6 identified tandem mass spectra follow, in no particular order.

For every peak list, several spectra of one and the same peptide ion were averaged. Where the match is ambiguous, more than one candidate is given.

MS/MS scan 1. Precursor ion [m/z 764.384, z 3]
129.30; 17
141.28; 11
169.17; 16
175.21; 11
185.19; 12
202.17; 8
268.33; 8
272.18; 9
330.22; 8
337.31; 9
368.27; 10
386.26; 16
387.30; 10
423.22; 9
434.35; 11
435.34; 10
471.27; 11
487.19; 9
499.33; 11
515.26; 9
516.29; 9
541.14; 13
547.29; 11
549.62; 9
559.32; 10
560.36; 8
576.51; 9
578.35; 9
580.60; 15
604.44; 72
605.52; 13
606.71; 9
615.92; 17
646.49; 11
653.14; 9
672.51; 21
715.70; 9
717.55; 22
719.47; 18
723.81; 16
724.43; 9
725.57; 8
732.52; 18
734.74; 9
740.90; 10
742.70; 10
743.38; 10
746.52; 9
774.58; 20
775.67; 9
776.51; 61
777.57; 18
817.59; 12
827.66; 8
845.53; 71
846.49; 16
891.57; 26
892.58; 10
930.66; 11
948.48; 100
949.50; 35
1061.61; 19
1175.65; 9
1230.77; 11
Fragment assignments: y1 175.21; y4 434.35; y5 547.29; y7 719.47; y8 776.51; y9 891.57; y10 948.48; y11 1061.61; y12 1175.65; y15(2+) 723.81; b2 169.17; b3 268.33; b7 717.55; b8 845.53; b12 1230.77; b12(2+) 615.92; b13(2+) 672.51; y3-17 330.22; a2 141.28; a8 817.59; y6 or b6 604.44; y8 isotope 777.57; b8 isotope 846.49; y9 isotope 892.58; y10 isotope 949.50
Best hit: APVAQHLQPSSNLGDGN(deam)GLSTAR, probability 99%
Cleavages seen: 13 of 22; Residues the ladder does not order: A1-P2, A4-L7, P9-S11, N17-G18, S20-A22

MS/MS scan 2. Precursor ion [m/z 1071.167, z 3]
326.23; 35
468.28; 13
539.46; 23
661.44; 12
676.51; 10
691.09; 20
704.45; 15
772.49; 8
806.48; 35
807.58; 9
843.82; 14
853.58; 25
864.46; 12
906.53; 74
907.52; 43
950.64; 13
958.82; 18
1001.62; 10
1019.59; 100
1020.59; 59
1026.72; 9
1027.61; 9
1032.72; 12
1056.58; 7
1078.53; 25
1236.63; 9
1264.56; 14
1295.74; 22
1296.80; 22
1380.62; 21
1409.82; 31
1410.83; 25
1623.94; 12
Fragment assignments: y6 661.44; y9 906.53; y10 1019.59; y12 1295.74; y13 1409.82; y15 1623.94; b5 468.28; b7 704.45; b8 864.46; b10 1078.53; b11 1264.56; b17(2+) 958.82; y10-18 1001.62; a7 676.51; a11 1236.63; y9 isotope 907.52; y10 isotope 1020.59; y12 isotope 1296.80; y13 isotope 1410.83
Best hit: AHSGDVHC(cam)VDWNPLDVNYILTGSADNSVR, probability 90%
Cleavages seen: 11 of 28; Residues the ladder does not order: A1-D5, V6-H7, V9-D10, N12-L14, D15-V16, Y18-I19, T21-S23, A24-R29

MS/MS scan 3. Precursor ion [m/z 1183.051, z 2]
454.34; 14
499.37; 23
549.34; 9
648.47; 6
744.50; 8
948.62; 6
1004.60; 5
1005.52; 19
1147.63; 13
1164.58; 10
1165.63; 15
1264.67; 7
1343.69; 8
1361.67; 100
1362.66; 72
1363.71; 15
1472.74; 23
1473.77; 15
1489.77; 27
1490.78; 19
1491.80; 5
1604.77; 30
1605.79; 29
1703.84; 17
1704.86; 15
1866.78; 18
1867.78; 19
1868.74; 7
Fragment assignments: y8 948.62; y9 1005.52; y12 1264.67; y13 1361.67; y14 1489.77; y15 1604.77; y16 1703.84; y17 1866.78; y21(2+) 1147.63; b5 499.37; b9 1004.60; y14-17 1472.74; b7-17 744.50; y13 isotope 1362.66; y14-17 isotope 1473.77; y14 isotope 1490.78; y15 isotope 1605.79; y16 isotope 1704.86; y17 isotope 1867.78
Best hit: ASNLIYVDQPTGTGFSYSSDSR, probability 90%
Cleavages seen: 9 of 21; Residues the ladder does not order: S2-I5, T11-T13, F15-R22

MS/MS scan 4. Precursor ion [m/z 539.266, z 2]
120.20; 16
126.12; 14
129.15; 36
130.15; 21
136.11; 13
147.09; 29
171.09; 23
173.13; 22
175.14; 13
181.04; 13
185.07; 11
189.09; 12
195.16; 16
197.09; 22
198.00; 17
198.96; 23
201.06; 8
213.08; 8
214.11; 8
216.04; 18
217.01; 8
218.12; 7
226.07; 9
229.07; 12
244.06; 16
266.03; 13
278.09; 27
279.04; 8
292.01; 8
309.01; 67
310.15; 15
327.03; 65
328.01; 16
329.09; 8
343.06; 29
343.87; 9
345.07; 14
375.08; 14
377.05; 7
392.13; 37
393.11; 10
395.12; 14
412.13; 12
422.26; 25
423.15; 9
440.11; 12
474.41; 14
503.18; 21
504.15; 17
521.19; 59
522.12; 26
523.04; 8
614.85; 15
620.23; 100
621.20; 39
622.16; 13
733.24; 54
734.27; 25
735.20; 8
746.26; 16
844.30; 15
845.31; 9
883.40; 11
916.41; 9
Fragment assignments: y1 147.09; y2 278.09; y3 392.13; y4 521.19; y5 620.23; y6 733.24; b2 217.01; b3 345.07; y1-18 129.15; y3-17 375.08; y4-18 503.18; b2-18 198.96; b3-18 327.03; b4-18 440.11; a2 189.09; y3 isotope 393.11; y4 isotope 522.12; y5 isotope 621.20; y6 isotope 734.27
Best hit: ESQIVENMK, probability 99%
Cleavages seen: 7 of 8; Residues the ladder does not order: E1-S2

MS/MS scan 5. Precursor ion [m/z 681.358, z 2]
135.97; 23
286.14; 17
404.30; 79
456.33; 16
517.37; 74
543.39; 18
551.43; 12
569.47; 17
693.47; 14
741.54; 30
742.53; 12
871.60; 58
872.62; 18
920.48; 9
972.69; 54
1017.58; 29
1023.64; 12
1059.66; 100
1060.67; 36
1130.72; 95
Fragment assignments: y4 404.30; y5 517.37; y8 871.60; y9 972.69; y10 1059.66; y11 1130.72; y7-17 741.54; b3-17 286.14; y7-17 isotope 742.53; y8 isotope 872.62; y10 isotope 1060.67
Best hit: C(cam)AASTLQILGAEK, probability 99%
Cleavages seen: 6 of 12; Residues the ladder does not order: C1-A2, L6-I8, G10-K13

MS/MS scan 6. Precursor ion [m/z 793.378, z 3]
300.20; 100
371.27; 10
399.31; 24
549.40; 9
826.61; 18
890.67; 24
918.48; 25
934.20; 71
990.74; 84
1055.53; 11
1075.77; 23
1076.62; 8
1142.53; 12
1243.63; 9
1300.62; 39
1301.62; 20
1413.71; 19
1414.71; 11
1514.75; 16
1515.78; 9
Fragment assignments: y7 918.48; y8 1055.53; y9 1142.53; y10 1243.63; y11 1300.62; y12 1413.71; y13 1514.75; y14(2+) 826.61; y16(2+) 890.67; y17(2+) 934.20; y18(2+) 990.74; y20(2+) 1075.77; b3 300.20; b4 399.31; a4 371.27; y11 isotope 1301.62; y12 isotope 1414.71; y13 isotope 1515.78
Best hit: DLAVLSAGHTIGTSHC(cam)FSFSDR, probability 99%
Cleavages seen: 13 of 21; Residues the ladder does not order: D1-L2, A7-G8, C16-R22

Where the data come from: This one is from Zea mays. Fragmentation technique: HCD. Fragment masses are of low resolution, good to about 0.5 m/z.